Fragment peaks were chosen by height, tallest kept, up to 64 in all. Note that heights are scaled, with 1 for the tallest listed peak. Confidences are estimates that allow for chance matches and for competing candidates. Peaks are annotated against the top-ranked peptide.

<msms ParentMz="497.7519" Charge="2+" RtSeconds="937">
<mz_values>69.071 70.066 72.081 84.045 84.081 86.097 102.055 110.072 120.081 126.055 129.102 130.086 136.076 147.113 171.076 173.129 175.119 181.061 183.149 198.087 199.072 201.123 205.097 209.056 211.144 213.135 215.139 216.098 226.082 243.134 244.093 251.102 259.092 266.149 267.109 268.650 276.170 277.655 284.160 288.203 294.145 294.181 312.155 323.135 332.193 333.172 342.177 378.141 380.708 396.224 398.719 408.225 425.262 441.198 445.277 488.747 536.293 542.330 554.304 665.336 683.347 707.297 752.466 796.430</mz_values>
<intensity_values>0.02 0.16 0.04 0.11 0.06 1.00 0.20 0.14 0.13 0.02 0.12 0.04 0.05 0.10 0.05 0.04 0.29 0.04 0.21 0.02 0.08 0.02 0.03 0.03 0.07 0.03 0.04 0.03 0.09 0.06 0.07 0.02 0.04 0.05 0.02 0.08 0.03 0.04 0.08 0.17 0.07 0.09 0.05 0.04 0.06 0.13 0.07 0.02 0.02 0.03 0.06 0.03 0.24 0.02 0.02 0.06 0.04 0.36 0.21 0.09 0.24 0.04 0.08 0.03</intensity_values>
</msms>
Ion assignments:
| m/z | ion |
|---|---|
| 84.045 | a1 |
| 86.097 | imm. L/I |
| 102.055 | imm. E |
| 110.072 | imm. H |
| 171.076 | a2 |
| 173.129 | internal SI-CO |
| 175.119 | y1 |
| 181.061 | b2-H2O |
| 199.072 | b2 |
| 201.123 | internal SI |
| 215.139 | internal IE-CO |
| 243.134 | internal IE |
| 259.092 | internal EE |
| 267.109 | internal EH |
| 268.650 | y4-H2O^2+ |
| 277.655 | y4^2+ |
| 284.160 | a3 |
| 288.203 | y2 |
| 294.145 | b3-H2O |
| 312.155 | b3 |
| 333.172 | y5-H2O^2+ |
| 342.177 | y5^2+ |
| 398.719 | y6^2+ |
| 425.262 | y3 |
| 441.198 | b4 |
| 488.747 | prec-H2O^2+ |
| 536.293 | y4-H2O |
| 554.304 | y4 |
| 665.336 | y5-H2O |
| 683.347 | y5 |
| 707.297 | b6 |
| 796.430 | y6 |
Leading candidate: (-17.03)-QSIEEHLR (confidence 99%)
Bonds covered: 6 of 7
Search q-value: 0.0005
Protein: Small ribosomal subunit protein eS1 (rps3ae, O27630)
Protein positions: 139-146
Species: Methanothermobacter thermautotrophicus
Residues whose order the peaks leave open: Q1-S2

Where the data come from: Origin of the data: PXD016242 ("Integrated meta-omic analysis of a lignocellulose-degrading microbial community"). Experimental condition: organism: SEM1b microbial consortium (Ruminiclostridium thermocellum, Coprothermobacter proteolyticus, Methanothermobacter thermautotrophicus and others); material: cells from culture; medium: spruce cellulose medium; time: 13 h. Protease: trypsin. The instrument in this experiment was Q Exactive; ions were fragmented by HCD.